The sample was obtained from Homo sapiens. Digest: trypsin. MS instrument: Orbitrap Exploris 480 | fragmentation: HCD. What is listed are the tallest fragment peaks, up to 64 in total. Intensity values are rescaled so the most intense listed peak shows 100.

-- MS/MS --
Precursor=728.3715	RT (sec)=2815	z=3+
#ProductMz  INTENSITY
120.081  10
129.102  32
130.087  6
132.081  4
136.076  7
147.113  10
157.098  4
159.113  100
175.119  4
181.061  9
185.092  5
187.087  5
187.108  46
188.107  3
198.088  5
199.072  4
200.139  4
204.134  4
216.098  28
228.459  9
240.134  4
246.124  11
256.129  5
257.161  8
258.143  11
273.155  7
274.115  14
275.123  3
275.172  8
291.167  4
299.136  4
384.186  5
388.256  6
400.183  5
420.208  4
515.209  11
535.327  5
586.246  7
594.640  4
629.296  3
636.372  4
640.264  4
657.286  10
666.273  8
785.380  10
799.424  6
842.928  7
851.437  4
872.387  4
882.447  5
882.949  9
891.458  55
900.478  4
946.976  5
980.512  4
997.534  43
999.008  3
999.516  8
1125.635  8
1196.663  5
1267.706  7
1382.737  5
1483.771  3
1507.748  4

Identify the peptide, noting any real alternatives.
SVSQPSNTDAAKPTYTFLQK, probability 99%

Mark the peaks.
ion	m/z
imm F	120.081
y1-H2O	129.102
y1-NH3	130.087
imm Y	136.076
y1	147.113
int(PS-CO)	157.098
a2	159.113
int(PS)	185.092
b2	187.108
int(SQ-H2O)	198.088
int(AK)	200.139
int(SQ)	216.098
b3-H2O	256.129
y2-H2O	257.161
y2-NH3	258.143
y2	275.172
int(PSN)	299.136
b4-H2O	384.186
y3	388.256
int(SQPS)	400.183
int(PSNTD)	515.209
y4	535.327
int(PSNTDA)	586.246
y5	636.372
y6	799.424
y15(2+)	842.928
y16-H2O(2+)	882.447
y16-NH3(2+)	882.949
y16(2+)	891.458
y7	900.478
y17-NH3(2+)	946.976
y8-NH3	980.512
y8	997.534
y18(2+)	999.008
y9	1125.635
y10	1196.663
y11	1267.706
y12	1382.737
y13	1483.771